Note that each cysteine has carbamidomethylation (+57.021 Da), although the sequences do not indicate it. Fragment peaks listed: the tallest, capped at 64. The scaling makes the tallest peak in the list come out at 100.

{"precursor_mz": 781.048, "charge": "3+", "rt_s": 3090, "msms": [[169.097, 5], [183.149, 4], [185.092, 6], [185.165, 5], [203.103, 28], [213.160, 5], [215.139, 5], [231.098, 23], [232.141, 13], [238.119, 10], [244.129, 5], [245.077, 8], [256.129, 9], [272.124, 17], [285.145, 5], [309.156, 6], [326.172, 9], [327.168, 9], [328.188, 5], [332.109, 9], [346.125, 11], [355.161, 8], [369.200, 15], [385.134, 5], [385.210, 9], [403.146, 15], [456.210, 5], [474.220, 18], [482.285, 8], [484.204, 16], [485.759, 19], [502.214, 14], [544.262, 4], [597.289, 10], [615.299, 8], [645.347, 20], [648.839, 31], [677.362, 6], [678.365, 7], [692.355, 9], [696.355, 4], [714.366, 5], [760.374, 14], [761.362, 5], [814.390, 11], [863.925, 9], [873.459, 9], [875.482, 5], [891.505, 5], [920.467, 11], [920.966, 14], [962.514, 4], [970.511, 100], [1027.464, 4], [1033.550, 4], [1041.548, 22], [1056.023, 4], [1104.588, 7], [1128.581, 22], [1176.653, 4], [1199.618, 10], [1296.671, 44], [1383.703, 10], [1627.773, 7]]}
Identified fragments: 970.511 y8 | 1296.671 y12 | 648.839 y12^2 | 203.103 a2 | 231.098 b2 | 1041.548 y9 | 1128.581 y10 | 645.347 y5 | 485.759 y8^2 | 474.220 a5 | 272.124 DGV internal | 484.204 b5-H2O | 369.200 y3 | 403.146 b4 | 920.966 y17^2 iso1 | 760.374 y6 | 502.214 b5 | 232.141 y2 | 346.125 b3 | 814.390 y15^2 | 920.467 y17^2 | 1383.703 y13 | 597.289 b6-H2O | 238.119 SPA-H2O internal | 1199.618 y11 | 863.925 y16^2 | 385.210 DGVL internal | 256.129 SPA internal | 332.109 DES internal | 873.459 y7 | 692.355 y13^2 | 326.172 PLD internal | 327.168 PASA internal | 615.299 b6 | 482.285 y4 | 245.077 ED internal | 1627.773 y15 | 185.092 SP internal | 185.165 VL-CO internal | 328.188 LVD internal | 169.097 PA internal | 385.134 b4-H2O | 213.160 VL internal | 714.366 b7 | 1056.023 y20^2 | 1027.464 b10-H2O | 696.355 b7-H2O
First choice: TEDGVLVDESPASAPLDYLHGR
Probability correct: 99%
Modified residues: none; Monoisotopic mass: 2340.1234 Da; Explained intensity: 88%; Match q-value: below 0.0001; Protein: Peptidyl-prolyl cis-trans isomerase (GPY51_12355, A0A6L9JK86); Position in protein: 17-38; Species: Photorhabdus laumondii; Neutral mass: 2340.122 Da; Residues whose order the peaks leave open: T1-E2, D8-E9, G21-R22

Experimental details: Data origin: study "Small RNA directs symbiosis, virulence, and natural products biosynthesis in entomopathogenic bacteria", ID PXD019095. Taxon: Photorhabdus laumondii. Digestion was done with trypsin. Spectra from Q Exactive.